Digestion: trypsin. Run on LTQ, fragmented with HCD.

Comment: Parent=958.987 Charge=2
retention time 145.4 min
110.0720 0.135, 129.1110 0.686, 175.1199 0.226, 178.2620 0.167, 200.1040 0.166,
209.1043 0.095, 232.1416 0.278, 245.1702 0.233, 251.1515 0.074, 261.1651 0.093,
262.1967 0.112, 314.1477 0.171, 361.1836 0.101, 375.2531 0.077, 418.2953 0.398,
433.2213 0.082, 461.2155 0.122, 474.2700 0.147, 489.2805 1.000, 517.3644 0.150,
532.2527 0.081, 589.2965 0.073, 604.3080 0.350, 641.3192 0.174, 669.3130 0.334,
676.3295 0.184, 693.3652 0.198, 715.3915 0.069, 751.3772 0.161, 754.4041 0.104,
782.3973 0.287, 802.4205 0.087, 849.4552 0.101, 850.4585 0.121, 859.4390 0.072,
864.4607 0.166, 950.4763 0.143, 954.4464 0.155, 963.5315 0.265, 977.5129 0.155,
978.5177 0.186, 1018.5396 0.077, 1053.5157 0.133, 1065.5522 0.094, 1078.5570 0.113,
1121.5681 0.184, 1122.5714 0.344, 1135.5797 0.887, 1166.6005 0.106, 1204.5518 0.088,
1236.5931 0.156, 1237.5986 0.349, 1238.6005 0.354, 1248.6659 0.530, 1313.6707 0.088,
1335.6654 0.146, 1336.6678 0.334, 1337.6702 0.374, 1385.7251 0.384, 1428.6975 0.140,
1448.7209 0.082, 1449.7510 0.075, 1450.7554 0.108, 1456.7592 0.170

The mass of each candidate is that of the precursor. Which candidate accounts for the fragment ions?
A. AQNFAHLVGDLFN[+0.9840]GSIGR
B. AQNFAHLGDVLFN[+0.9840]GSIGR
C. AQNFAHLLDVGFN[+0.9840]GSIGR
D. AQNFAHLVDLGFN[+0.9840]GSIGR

(B)
The counts of b and y ions that match are 23 for A, 26 for B, 21 for C and 21 for D.

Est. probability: 99%
What each peak is:
* 489.28 = y5+
* 1135.58 = y11+
* 1248.67 = y12+
* 1385.73 = y13+
* 604.31 = y6+
* 669.31 = b6+
* 782.40 = b7+
* 232.14 = y2+
* 963.53 = y9+
* 175.12 = y1+
* 693.37 = y13++
* 641.32 = a6+
* 314.15 = b3+
* 1456.76 = y14+
* 864.46 = y8+
* 200.10 = b2+
* 751.38 = y7+
* 954.45 = b9+
* 950.48 = prec-NH3++
* 1428.70 = b13+
* 110.07 = imm. H
* 1053.52 = b10+
* 461.22 = b4+
* 1078.56 = y10+
* 1166.60 = b11+
* 754.40 = a7+
* 209.10 = internal-AH
* 1313.67 = b12+
* 802.42 = y15++
* 433.22 = a4+
* 532.25 = b5+
* 251.15 = internal-HL
* 859.44 = y16++